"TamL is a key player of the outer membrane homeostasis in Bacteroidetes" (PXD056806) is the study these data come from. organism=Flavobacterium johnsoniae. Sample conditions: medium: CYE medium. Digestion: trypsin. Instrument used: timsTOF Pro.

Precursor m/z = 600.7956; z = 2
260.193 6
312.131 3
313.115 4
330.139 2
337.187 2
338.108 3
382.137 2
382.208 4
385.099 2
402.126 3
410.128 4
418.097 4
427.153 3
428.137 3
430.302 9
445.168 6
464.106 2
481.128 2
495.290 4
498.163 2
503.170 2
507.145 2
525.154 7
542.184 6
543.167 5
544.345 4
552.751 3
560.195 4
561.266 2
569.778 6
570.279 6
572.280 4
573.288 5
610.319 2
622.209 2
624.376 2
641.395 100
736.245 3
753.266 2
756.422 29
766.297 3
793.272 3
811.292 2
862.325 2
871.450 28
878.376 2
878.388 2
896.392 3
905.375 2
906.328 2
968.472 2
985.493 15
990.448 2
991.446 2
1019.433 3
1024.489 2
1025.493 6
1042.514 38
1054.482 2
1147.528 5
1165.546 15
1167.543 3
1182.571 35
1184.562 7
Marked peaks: 260.193 is y2 | 430.302 is y4 | 544.345 is y5 | 641.395 is y6 | 756.422 is y7 | 871.450 is y8 | 985.493 is y9 | 1042.514 is y10 | 572.280 is y11 2+ | 330.139 is b4 | 445.168 is b5 | 560.195 is b6 | 1054.482 is b11 | 624.376 is y6-NH3 | 968.472 is y9-NH3 | 1024.489 is y10-H2O | 1025.493 is y10-NH3 | 312.131 is b4-H2O | 313.115 is b4-NH3 | 427.153 is b5-H2O | 428.137 is b5-NH3 | 542.184 is b6-H2O | 543.167 is b6-NH3 | 811.292 is b9-NH3 | 382.208 is PNGL internal | 402.126 is GNDD internal | 495.290 is PNGLL internal
Proposed peptide: GTGNDDPNGLLK
Confidence: almost certain, 99%
Modifications: none | Chemical formula: C49H81N15O20 | Bonds covered: 10 of 11 | Protein: Starch-binding associating with outer membrane (SAMN05444388_101373, A0A1M5GES7)